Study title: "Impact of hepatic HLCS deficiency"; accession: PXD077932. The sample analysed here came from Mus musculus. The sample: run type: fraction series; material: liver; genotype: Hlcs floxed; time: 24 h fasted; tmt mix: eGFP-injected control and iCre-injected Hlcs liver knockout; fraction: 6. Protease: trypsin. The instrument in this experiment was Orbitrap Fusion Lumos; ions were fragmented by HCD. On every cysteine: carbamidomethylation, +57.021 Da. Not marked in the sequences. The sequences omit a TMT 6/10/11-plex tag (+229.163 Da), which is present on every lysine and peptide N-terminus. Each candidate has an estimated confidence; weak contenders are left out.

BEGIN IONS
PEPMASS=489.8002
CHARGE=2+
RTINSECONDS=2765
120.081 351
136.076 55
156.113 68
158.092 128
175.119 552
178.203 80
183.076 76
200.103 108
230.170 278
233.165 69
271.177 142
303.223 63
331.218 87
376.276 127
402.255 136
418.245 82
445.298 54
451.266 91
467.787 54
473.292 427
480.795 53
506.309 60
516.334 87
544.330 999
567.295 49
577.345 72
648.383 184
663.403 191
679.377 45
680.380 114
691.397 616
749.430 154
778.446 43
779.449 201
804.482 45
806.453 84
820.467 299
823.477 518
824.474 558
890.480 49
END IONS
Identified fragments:
* 175.119 = y1
* 506.309 = y4
* 577.345 = y5
* 648.383 = y6
* 331.218 = b1
* 402.255 = b2
* 473.292 = b3
* 544.330 = b4
* 691.397 = b5
* 804.482 = b6
* 158.092 = y1-NH3
* 271.177 = y2-NH3
* 418.245 = y3-NH3
* 303.223 = a1
* 445.298 = a3
* 516.334 = a4
* 663.403 = a5
* 480.795 = p-H2O²⁺
* 120.081 = imm(F)
* 230.170 = intact tag
Top hit: TAAAFLR
Chance of being right: 99%
Formula: C42[13C]4H76N11[15N]O11; Theoretical neutral mass: 977.5861 Da; Mass error: -0.3 ppm; Share of listed intensity explained: 62%; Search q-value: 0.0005; Precursor neutral mass: 977.586 Da; Specificity: one end was not made by the enzyme; Residues the ladder does not order: none